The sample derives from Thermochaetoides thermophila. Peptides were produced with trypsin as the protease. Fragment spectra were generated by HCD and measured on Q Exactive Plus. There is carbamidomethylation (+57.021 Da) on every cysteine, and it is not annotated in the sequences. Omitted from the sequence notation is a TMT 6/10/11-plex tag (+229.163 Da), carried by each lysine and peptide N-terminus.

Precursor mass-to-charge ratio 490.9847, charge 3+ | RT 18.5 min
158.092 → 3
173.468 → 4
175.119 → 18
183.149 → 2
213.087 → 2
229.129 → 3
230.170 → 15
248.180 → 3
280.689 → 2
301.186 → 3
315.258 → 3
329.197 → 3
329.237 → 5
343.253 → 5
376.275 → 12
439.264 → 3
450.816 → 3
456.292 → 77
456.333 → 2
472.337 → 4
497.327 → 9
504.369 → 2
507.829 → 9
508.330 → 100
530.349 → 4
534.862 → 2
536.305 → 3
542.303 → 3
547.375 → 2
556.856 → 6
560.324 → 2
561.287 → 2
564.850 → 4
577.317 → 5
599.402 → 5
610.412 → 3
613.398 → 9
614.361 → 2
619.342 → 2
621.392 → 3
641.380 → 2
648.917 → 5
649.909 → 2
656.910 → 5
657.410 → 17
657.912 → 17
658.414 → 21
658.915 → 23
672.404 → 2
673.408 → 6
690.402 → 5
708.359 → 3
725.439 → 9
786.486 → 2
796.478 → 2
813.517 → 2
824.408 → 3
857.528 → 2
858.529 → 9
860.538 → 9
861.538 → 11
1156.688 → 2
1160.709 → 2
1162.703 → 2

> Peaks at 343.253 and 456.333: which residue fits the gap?
Subtraction gives 113.080, which matches the residue mass of leucine or isoleucine (L/I) (113.084).

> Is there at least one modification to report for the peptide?
No.

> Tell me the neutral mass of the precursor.
Take the m/z, subtract 1.00728, multiply what remains by 3, and you get 1469.932 Da.

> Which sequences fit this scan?
ILSKDPIAR
Conf.: confident

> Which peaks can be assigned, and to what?
158.09 y1-NH3 | 175.12 y1 | 213.09 int(DP) | 229.13 y2-NH3 | 230.17 intact tag | 315.26 a1 | 343.25 b1 | 439.26 y4-NH3 | 450.82 b4^2 | 456.29 y4 | 456.33 b2 | 508.33 b5^2 | 556.86 b6^2 | 560.32 int(SKD) | 564.85 y8^2 | 613.40 b7^2 | 648.92 b8^2 | 673.41 int(LSKD)

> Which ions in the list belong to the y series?
y1, y4 and y8.